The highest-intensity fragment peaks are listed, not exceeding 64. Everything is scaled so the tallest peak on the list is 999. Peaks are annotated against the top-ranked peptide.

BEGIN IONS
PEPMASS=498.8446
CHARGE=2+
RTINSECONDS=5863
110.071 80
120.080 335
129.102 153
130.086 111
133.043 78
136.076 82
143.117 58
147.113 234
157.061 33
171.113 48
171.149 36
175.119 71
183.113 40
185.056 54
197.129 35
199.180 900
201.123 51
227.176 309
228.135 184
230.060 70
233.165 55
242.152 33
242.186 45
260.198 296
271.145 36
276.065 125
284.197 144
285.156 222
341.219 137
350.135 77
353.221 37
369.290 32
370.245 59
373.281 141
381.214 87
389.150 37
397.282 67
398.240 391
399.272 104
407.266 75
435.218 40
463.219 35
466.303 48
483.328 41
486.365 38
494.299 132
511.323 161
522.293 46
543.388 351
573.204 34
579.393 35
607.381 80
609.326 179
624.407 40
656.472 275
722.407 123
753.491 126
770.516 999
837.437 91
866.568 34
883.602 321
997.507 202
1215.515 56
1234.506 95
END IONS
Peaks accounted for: 129.102 y(1)-H2O, 130.086 y(1)-NH3, 143.117 internal LG-CO, 147.113 y(1), 171.113 internal LG, 199.180 a(2), 227.176 b(2), 228.135 internal LN, 242.186 y(2)-H2O, 260.198 y(2), 284.197 internal LGL, 285.156 internal NLG, 341.219 b(3), 373.281 y(3), 397.282 internal LGLI, 398.240 internal LNLG, 483.328 a(5), 486.365 y(4), 494.299 b(5)-NH3, 511.323 b(5), 543.388 y(5), 607.381 b(6)-NH3, 624.407 b(6), 656.472 y(6), 753.491 y(7)-NH3, 770.516 y(7), 866.568 y(8)-NH3, 883.602 y(8)
ID: LLNLGLILK, near certain, 99%
Calculated monoisotopic mass: 995.6743 Da
Explained intensity: 69%
Stretches of unproven order: none

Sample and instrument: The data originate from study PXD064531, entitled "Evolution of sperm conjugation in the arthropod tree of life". Experimental condition: organism: Cuerna striata; material: spermatostyles (pooled from several males); extract: SDS-PAGE gel slice, in-gel tryptic digest; fraction: gel slice 2. The proteins had been digested by trypsin. MS/MS acquired on Orbitrap Fusion Lumos.